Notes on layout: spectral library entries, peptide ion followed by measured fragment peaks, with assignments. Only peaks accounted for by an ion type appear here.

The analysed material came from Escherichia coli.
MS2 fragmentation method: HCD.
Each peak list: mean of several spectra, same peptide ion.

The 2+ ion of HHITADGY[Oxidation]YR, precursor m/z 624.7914
<peaks>
Masse 110.072 Int. 100 [H immonium]
Masse 136.076 Int. 6 [Y immonium]
Masse 158.092 Int. 3 [y1-NH3]
Masse 175.119 Int. 15 [y1]
Masse 223.155 Int. 30 [HI-CO internal]
Masse 247.130 Int. 18 [a2]
Masse 251.150 Int. 22 [HI internal]
Masse 275.125 Int. 71 [b2]
Masse 321.155 Int. 4 [y2-NH3]
Masse 338.183 Int. 2 [y2]
Masse 370.198 Int. 27 [b3-H2O]
Masse 388.209 Int. 9 [b3]
Masse 547.253 Int. 6 [y9-H2O++]
Masse 556.261 Int. 39 [y9++]
Masse 574.261 Int. 35 [y4]
Masse 615.785 Int. 11 [prec-H2O++]
Masse 675.323 Int. 4 [b6]
Masse 689.287 Int. 4 [y5]
Masse 760.324 Int. 9 [y6]
Masse 861.373 Int. 61 [y7]
Masse 956.450 Int. 5 [y8-H2O]
Masse 974.457 Int. 79 [y8]
Masse 1111.515 Int. 18 [y9]
</peaks>
Assignment confidence: 99%

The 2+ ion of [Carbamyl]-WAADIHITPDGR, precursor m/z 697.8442
<peaks>
Masse 110.071 Int. 20 [H immonium]
Masse 159.091 Int. 18 [W immonium]
Masse 175.119 Int. 11 [y1]
Masse 202.097 Int. 5 [a1]
Masse 223.155 Int. 7 [IH-CO internal]
Masse 230.092 Int. 33 [b1]
Masse 232.140 Int. 100 [y2]
Masse 251.150 Int. 15 [IH internal]
Masse 301.129 Int. 32 [b2]
Masse 366.176 Int. 5 [DIH internal]
Masse 372.165 Int. 8 [b3]
Masse 398.209 Int. 31 [y7++]
Masse 437.215 Int. 5 [ADIH internal]
Masse 444.220 Int. 19 [y4]
Masse 454.750 Int. 13 [y8++]
Masse 487.193 Int. 21 [b4]
Masse 512.265 Int. 7 [y9++]
Masse 545.267 Int. 57 [y5]
Masse 547.782 Int. 14 [y10++]
Masse 583.302 Int. 18 [y11++]
Masse 600.279 Int. 4 [b5]
Masse 658.351 Int. 51 [y6]
Masse 689.328 Int. 7 [prec-NH3++]
Masse 737.335 Int. 14 [b6]
Masse 795.409 Int. 66 [y7]
Masse 850.419 Int. 5 [b7]
Masse 908.490 Int. 19 [y8]
Masse 1023.519 Int. 19 [y9]
Masse 1094.556 Int. 17 [y10]
Masse 1165.595 Int. 10 [y11]
</peaks>
Assignment confidence: 99%